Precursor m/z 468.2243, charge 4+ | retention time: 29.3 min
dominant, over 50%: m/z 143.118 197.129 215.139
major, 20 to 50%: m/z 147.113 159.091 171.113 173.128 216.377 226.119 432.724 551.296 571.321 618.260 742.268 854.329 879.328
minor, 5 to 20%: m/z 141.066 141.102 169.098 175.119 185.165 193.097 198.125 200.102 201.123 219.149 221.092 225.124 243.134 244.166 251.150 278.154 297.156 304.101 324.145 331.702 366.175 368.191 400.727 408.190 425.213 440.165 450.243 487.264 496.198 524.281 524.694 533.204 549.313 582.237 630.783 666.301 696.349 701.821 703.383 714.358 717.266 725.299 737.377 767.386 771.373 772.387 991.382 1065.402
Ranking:
1. ELPQAAGVLHHC[+57.0215]C[+57.0215]SYK, probability 99%
Modifications: carbamidomethylation on C12 and carbamidomethylation on C13
Calculated monoisotopic mass: 1868.8662 Da
Precursor mass error: +1.0 ppm
Intensity explained: 18%
Order not shown by the fragments: E1-L2, P3-Q4, G7-L9, C12-Y15
Peak labels:
| m/z | ion |
|---|---|
| 215.139 | a2 |
| 147.113 | y1 |
| 854.329 | y6 |
| 717.266 | y5 |
| 630.783 | y10(2+) |
| 496.198 | y7(2+) |
| 701.821 | y12(2+) |
| 243.134 | b2 |
| 225.124 | b2-H2O |
| 991.382 | y7 |
| 666.301 | y11(2+) |
Probably mixed in: AVGIWHC[+57.0215]GSC[+57.0215]MK (3+), giving b2 171.113, y2 278.154, y5 582.237, y6 742.268, y7 879.328, y8 1065.402

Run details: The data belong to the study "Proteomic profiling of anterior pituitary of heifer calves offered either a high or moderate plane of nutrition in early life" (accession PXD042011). Sample source (organism): Bos taurus. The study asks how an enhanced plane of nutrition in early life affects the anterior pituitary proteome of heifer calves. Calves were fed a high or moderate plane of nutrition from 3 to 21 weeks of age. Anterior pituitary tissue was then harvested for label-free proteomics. Proteins were cut into peptides with trypsin. Fragmentation was carried out by HCD, with Q Exactive HF as the instrument.